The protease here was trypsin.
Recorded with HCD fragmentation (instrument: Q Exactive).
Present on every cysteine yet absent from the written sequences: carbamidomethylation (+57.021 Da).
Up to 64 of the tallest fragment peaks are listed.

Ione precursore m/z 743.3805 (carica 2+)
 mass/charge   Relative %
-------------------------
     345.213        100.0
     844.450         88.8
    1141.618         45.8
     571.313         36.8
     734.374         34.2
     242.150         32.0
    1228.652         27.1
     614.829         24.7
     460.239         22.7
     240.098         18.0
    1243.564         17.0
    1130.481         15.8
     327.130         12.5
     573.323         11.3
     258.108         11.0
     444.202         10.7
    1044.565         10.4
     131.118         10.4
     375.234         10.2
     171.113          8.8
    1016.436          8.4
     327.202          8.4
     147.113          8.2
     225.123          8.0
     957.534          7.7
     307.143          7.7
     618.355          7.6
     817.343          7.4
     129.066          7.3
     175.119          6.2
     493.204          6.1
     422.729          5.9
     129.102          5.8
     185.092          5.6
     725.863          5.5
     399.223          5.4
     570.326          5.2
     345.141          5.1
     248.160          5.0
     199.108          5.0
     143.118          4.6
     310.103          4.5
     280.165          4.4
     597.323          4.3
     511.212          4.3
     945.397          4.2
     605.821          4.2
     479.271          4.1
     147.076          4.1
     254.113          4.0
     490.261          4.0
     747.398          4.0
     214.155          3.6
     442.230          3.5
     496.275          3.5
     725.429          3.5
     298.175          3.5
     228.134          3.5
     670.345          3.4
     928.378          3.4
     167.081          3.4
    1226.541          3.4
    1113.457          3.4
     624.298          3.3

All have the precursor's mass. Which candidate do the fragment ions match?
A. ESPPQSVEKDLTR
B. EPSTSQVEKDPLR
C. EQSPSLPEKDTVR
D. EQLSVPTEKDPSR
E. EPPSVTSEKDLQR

C, peptide EQSPSLPEKDTVR. Looking at matched b and y ions, we get 1 for A, 1 for B, 16 for C, 4 for D and 1 for E.

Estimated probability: 0.99
Ion assignments: 167.081 internal SP-H2O | 175.119 y1 | 185.092 internal SP | 240.098 b2-H2O | 258.108 b2 | 280.165 internal PSL-H2O | 298.175 internal PSL | 327.130 b3-H2O | 345.141 b3 | 375.234 y3 | 422.729 y7^2 | 479.271 y8^2 | 490.261 y4 | 511.212 b5-H2O | 571.313 y10^2 | 605.821 y11-H2O^2 | 614.829 y11^2 | 618.355 y5 | 624.298 b6-H2O | 670.345 y12-NH3^2 | 734.374 prec-H2O^2 | 747.398 y6 | 844.450 y7 | 957.534 y8 | 1044.565 y9 | 1141.618 y10 | 1228.652 y11
Probable co-eluting peptide: LQINAQNCVHCK, charge 2, m/z 742.86; its peaks: 147.113 y1 | 242.150 b2 | 307.143 y2 | 444.202 y3 | 817.343 y6 | 945.397 y7 | 1016.436 y8 | 1130.481 y9 | 1243.564 y10